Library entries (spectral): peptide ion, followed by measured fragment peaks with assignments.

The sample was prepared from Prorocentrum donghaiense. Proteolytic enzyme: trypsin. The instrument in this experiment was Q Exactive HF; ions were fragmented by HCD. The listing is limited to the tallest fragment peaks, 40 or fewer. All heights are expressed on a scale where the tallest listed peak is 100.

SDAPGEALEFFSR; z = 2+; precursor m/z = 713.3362
    mz 120.081 | intensity 23 | label Imm-F
    mz 127.087 | intensity 19 | label PG-CO internal
    mz 141.102 | intensity 8 | label AP-CO internal
    mz 155.081 | intensity 77 | label PG internal
    mz 157.061 | intensity 9
    mz 158.092 | intensity 5 | label y1-NH3
    mz 167.080 | intensity 8
    mz 167.520 | intensity 5
    mz 169.096 | intensity 7 | label AP internal
    mz 172.107 | intensity 5
    mz 173.091 | intensity 5
    mz 175.071 | intensity 24 | label a2
    mz 175.118 | intensity 25 | label y1
    mz 203.066 | intensity 100 | label b2
    mz 243.131 | intensity 6 | label LE internal
    mz 256.128 | intensity 7
    mz 258.109 | intensity 6 | label GEA internal
    mz 262.150 | intensity 11 | label y2
    mz 274.102 | intensity 18 | label b3
    mz 284.123 | intensity 58 | label DAP internal
    mz 304.381 | intensity 21
    mz 322.187 | intensity 11
    mz 355.161 | intensity 61 | label APGE internal
    mz 409.216 | intensity 21 | label y3
    mz 440.247 | intensity 9
    mz 443.378 | intensity 6
    mz 468.243 | intensity 11 | label PGEAL internal
    mz 556.288 | intensity 60 | label y4
    mz 570.333 | intensity 8
    mz 597.285 | intensity 6 | label PGEALE internal
    mz 685.328 | intensity 49 | label y5
    mz 798.418 | intensity 56 | label y6
    mz 832.420 | intensity 5
    mz 869.449 | intensity 78 | label y7
    mz 980.508 | intensity 8
    mz 998.485 | intensity 31 | label y8
    mz 1037.501 | intensity 6 | label y9-H2O
    mz 1055.517 | intensity 96 | label y9
    mz 1152.564 | intensity 79 | label y10
    mz 1467.260 | intensity 5
Confidence in the match: 99%

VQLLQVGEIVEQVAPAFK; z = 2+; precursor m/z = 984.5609
    mz 101.071 | intensity 9 | label Imm-Q
    mz 117.102 | intensity 9
    mz 120.081 | intensity 9 | label Imm-F
    mz 129.102 | intensity 7 | label y1-H2O
    mz 136.075 | intensity 5
    mz 147.113 | intensity 5 | label y1
    mz 169.097 | intensity 11 | label AP internal
    mz 199.179 | intensity 6 | label LL-CO internal
    mz 200.139 | intensity 7 | label a2
    mz 211.107 | intensity 14 | label b2-NH3
    mz 227.175 | intensity 8 | label LL internal
    mz 228.134 | intensity 100 | label b2
    mz 242.149 | intensity 19 | label QL internal
    mz 294.180 | intensity 15 | label y2
    mz 316.165 | intensity 7 | label PAF internal
    mz 327.202 | intensity 5
    mz 341.217 | intensity 65 | label b3
    mz 355.233 | intensity 22 | label QLL internal
    mz 357.174 | intensity 5 | label VEQ internal
    mz 365.219 | intensity 5 | label y3
    mz 426.305 | intensity 5 | label a4
    mz 454.301 | intensity 14 | label b4
    mz 462.270 | intensity 71 | label y4
    mz 466.265 | intensity 5
    mz 510.254 | intensity 5
    mz 527.281 | intensity 5
    mz 533.307 | intensity 28 | label y5
    mz 565.334 | intensity 5 | label b5-NH3
    mz 582.361 | intensity 8 | label b5
    mz 632.376 | intensity 8 | label y6
    mz 681.434 | intensity 4 | label b6
    mz 755.389 | intensity 6
    mz 760.437 | intensity 5 | label y7
    mz 889.475 | intensity 9 | label y8
    mz 988.543 | intensity 10 | label y9
    mz 1101.630 | intensity 7 | label y10
    mz 1287.690 | intensity 25 | label y12
    mz 1386.762 | intensity 11 | label y13
    mz 1497.799 | intensity 5 | label y14-NH3
    mz 1514.812 | intensity 5 | label y14
Confidence in the match: 99%